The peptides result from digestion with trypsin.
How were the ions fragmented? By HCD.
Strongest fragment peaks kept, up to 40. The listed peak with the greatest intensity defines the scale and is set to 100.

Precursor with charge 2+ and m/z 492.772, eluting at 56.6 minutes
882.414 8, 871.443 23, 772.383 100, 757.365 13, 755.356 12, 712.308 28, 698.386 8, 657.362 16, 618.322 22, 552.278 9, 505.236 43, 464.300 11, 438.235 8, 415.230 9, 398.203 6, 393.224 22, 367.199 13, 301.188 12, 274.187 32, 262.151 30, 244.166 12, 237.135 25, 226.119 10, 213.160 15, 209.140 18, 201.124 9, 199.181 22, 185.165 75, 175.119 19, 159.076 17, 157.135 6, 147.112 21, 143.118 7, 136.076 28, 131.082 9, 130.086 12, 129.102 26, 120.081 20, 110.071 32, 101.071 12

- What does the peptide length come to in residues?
  Number of residues: 9.

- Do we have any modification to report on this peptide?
  No modification to report.

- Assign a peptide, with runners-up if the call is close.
  * LVDLENGPK (confidence 99%)

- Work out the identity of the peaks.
  y7 at 772.383, a2 at 185.165, y1-H2O at 129.102, y8 at 871.443, y1 at 147.112, y6 at 657.362, b2 at 213.160, y7-NH3 at 755.356, y1-NH3 at 130.086, y2 at 244.166, y3 at 301.188, y4 at 415.230, y4-NH3 at 398.203

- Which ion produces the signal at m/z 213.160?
  The annotation at m/z 213.160 is b2, which stands for the first 2 residues (LV), charge 1+.

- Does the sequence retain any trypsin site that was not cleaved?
  No missed sites.

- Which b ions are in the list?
  b2.